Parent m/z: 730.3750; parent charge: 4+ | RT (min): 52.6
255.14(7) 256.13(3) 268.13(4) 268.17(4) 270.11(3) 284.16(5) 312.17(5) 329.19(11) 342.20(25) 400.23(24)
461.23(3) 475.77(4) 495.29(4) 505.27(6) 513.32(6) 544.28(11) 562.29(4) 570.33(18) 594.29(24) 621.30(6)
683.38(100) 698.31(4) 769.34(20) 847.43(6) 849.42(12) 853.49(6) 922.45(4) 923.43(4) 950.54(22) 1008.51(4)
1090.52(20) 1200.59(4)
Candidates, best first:
  GPTGPIGPP[Oxidation]GPAGQPGDKGEGGAPGLP[Oxidation]GIAGPR 0.35
Fragment annotation: 255.14 -> y2-NH3 | 256.13 -> b3 | 268.13 -> GPP[Oxidation] internal | 268.17 -> GPI internal | 270.11 -> PGD internal | 284.16 -> GLP[Oxidation] internal | 312.17 -> y3-NH3 | 329.19 -> y3 | 342.20 -> y7^2 | 400.23 -> y4 | 475.77 -> y10^2 | 505.27 -> b6-H2O | 513.32 -> y5 | 562.29 -> b7-H2O | 570.33 -> y6 | 683.38 -> y7 | 847.43 -> b10 | 853.49 -> y9 | 950.54 -> y10 | 1200.59 -> b14

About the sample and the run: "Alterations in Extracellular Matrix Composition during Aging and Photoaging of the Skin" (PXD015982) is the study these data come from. The material is from Homo sapiens. The study examines how intrinsic aging and photoaging change the proteomic composition of the human dermal extracellular matrix. Skin from six donors in two groups (likely young and aged) was sampled at the hip, the inner arm (sun-protected) and the forearm (sun-exposed). Each sample was split into sequential cellular, soluble ECM and insoluble ECM fractions, which were analysed separately. Experimental condition: material: skin, hip; extract: insoluble ECM fraction (CNBr digest). The digest was prepared with trypsin. Instrument for these spectra: LTQ Orbitrap Velos.